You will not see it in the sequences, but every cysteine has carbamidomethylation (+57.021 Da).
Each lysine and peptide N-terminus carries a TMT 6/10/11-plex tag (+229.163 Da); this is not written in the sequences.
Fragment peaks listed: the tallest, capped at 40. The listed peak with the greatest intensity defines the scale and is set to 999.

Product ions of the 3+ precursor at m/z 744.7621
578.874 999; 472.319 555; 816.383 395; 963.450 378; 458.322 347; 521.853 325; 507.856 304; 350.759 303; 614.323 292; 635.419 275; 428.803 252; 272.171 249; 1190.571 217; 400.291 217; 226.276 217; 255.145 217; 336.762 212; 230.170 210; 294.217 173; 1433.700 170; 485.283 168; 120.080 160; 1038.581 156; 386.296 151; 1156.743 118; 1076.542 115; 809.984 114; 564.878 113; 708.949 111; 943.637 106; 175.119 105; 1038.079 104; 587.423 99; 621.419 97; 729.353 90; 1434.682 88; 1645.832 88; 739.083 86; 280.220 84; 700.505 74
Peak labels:
- y1 +R, 175.12
- y2 +P, 272.17
- y4 +NV, 485.28
- y5 +E, 614.32
- y6 +D, 729.35
- y7 +S, 816.38
- y8 +F, 963.45
- y9 +L, 1076.54
- y10 +N, 1190.57
- y13 +GSV, 1433.70
- y15 +LV, 1645.83
- b1 +K, 587.42
- b1 2+, 294.22
- b2 +L, 700.51
- b2 2+, 350.76
- b3 2+ +V, 400.29
- b4 2+ +G, 428.80
- b5 +S, 943.64
- b5 2+, 472.32
- b6 2+ +V, 521.85
- b7 +N, 1156.74
- b7 2+, 578.87
- b8 2+ +L, 635.42
- b9 2+ +F, 708.95
- b11 2+ +SD, 809.98
- y2-NH3, 255.15
- p-NH3 3+, 739.08
- F immonium, 120.08
- whole tag, 230.17
Best hit: KLVGSVNLFSDENVPR - 99%
Modified residues: only the fixed ones | Chemical formula: C94[13C]8H168N24[15N]2O29 | Error: -1.6 ppm | Matched intensity: 78% | Cleavages seen: 14 of 15 | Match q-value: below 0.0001 | Source protein: Myb-binding protein 1A (MYBBP1A, Q9BQG0) | Measured neutral mass: 2231.264 Da | Order not shown by the fragments: N13-V14

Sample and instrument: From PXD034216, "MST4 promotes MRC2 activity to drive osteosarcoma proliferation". Material from Homo sapiens was analysed. Protease: trypsin. Instrument: Orbitrap Fusion; fragmentation: HCD.